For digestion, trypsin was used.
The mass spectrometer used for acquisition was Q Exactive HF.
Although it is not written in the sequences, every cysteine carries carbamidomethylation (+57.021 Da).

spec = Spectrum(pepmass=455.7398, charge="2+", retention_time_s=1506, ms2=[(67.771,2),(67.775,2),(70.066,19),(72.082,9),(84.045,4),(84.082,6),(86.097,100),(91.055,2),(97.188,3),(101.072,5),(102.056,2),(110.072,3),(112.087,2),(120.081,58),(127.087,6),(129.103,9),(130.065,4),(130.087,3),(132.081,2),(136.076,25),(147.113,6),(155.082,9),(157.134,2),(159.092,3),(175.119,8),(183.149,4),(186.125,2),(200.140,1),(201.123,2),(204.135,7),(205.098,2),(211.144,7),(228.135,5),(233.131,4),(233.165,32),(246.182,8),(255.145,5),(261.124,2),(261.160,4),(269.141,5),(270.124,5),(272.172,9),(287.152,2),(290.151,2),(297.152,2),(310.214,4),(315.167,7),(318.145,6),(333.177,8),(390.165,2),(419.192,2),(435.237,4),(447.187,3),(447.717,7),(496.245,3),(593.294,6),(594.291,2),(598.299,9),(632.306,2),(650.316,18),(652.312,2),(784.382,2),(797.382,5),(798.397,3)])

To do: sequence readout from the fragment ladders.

The precursor is at m/z 455.7398, its charge is 2+, and its neutral mass is 909.465 Da.

We read the y series from the C-terminus, starting from water plus a proton (19.018):
y1 147.113: +128.095 = K
y2 204.135: +57.022 = G
y3 333.177: +129.042 = E
y4 496.245: +163.068 = Y
y5 593.294: +97.049 = P
y6 650.316: +57.022 = G
y7 797.382: +147.066 = F
Final y -> MH+: 113.09 = L/I

LFGPYEGK, calculated mass 909.460 Da, is the peptide that was matched. The ladders do not distinguish L from I.

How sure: 0.99
Peak annotations:
y1	147.113
y2	204.135
y3	333.177
y4	496.245
y5	593.294
y5^2+	297.152
y6	650.316
y7	797.382
b2	261.160
y1-H2O	129.103
y1-NH3	130.087
y2-H2O	186.125
y3-H2O	315.167
y6-H2O	632.306
a2	233.165
int(GP-CO)	127.087
int(GP)	155.082
int(FG)	205.098
int(PY-CO)	233.131
int(PY)	261.124
int(GPY)	318.145
int(PYE)	390.165
int(GPYE)	447.187
imm P	70.066
imm E-H2O	84.045
imm K-NH3	84.082
imm L/I	86.097
imm E	102.056
imm F	120.081
imm Y	136.076